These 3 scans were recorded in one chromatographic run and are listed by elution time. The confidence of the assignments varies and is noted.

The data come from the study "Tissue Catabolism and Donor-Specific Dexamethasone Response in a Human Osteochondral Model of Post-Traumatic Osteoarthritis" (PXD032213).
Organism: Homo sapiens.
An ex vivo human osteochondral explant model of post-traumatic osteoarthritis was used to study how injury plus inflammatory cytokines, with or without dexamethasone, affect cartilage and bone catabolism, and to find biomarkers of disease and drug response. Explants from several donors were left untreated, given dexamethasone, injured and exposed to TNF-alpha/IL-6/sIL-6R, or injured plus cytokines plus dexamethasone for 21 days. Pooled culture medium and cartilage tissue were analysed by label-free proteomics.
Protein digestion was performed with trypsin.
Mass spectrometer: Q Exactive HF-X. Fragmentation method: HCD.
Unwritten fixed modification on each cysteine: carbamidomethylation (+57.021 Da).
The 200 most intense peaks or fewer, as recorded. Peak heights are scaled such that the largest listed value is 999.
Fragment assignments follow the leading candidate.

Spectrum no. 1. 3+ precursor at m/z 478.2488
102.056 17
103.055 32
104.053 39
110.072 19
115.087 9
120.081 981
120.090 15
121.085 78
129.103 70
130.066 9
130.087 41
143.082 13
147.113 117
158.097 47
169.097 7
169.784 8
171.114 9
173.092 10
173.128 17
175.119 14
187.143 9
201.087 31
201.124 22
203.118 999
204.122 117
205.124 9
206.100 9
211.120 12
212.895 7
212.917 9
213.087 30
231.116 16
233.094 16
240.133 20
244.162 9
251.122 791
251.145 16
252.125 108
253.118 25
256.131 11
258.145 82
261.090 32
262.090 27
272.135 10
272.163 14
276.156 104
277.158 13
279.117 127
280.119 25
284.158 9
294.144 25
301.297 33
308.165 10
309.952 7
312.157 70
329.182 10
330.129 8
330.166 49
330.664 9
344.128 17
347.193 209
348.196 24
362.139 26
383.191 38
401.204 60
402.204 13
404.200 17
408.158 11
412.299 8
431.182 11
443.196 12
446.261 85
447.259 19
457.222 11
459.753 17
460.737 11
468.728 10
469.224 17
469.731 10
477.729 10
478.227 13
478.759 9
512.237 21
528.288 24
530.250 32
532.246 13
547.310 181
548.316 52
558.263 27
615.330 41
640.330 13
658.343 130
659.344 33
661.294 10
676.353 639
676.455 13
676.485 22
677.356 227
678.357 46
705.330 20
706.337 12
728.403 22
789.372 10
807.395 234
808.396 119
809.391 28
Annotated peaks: y1 +R 175.119; y4 +PQQ 528.288; y5^2 +S 308.165; y6 +I 728.403; b2 +RN[Deamidated] 272.135; b5 +ANT 558.263; b6 +F 705.330; y4-17^2 256.131; imm. F 120.081; imm. F 13C 121.085; b6 13C 706.337
Putative peptide: RN[Deamidated]ANTFISPQQR
Match probability: 50%
Other possibilities: TVEEVTVERNEK - 5%
More than one peptide fits the precursor and some of the fragments.

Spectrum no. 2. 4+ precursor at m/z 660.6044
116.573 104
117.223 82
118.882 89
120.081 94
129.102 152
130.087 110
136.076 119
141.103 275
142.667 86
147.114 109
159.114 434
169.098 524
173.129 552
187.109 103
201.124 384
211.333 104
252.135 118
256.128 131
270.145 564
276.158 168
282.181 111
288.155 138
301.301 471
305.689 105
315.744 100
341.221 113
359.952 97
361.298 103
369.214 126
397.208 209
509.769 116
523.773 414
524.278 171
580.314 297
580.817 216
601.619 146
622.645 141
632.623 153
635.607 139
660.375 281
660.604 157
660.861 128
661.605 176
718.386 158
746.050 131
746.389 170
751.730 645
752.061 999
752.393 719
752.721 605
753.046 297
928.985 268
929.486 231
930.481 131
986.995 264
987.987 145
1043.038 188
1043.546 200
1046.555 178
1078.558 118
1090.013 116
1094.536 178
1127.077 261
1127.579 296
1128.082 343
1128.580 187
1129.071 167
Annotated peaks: y1 +K 147.114; y2 +E 276.158; y9 1094.536; y15^2 928.985; y17^2 +IN[Deamidated] 1043.038; y18^2 +A 1078.558; y19^2 +P 1127.077; y19^3 751.730; b2 +IS 201.124; b3 +S 288.155; y1-18 129.102; y1-17 130.087; b3-18 270.145; b4-18 369.214; a2 173.129; parent^4 660.604; int. PAI 282.181; int. PAIN[Deamidated] 397.208; imm. Y 136.076; y19^3 13C 752.061; y19^3 13C2 752.393; y15^2 13C 929.486; y17^2 13C 1043.546; y19^2 13C 1127.579; y19^2 13C2 1128.082; y19^2 13C3 1128.580
Putative peptide: ISSVPAIN[Deamidated]NRLEHLYLNNNSIEK
Match probability: 80%
Other possibilities: ISSVPAINN[Deamidated]RLEHLYLNNNSIEK - 5%
Same sequence; the site is what is uncertain.

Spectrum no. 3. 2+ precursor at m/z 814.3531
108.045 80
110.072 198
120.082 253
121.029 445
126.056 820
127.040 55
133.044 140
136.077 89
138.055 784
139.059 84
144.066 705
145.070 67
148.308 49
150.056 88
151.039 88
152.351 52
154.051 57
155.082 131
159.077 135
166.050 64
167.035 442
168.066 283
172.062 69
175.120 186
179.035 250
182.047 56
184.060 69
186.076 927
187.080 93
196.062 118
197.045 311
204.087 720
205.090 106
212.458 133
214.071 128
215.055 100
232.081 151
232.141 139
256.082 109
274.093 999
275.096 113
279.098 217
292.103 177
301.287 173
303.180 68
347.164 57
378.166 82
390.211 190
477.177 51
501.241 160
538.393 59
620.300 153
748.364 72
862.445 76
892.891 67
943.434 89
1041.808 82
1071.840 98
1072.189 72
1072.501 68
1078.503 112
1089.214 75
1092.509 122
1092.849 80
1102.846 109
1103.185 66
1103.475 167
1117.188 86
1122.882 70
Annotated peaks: y1 +R 175.120; y2 +G 232.141; y3 +N[Deamidated] 347.164; y8 943.434; y9 +C 1103.475; b2 +YD 279.098; b3 +V 378.166; imm. F 120.082; imm. C(cam) 133.044; imm. Y 136.077
Putative peptide: YDVFCFTSNFN[Deamidated]GR
Match probability: 70%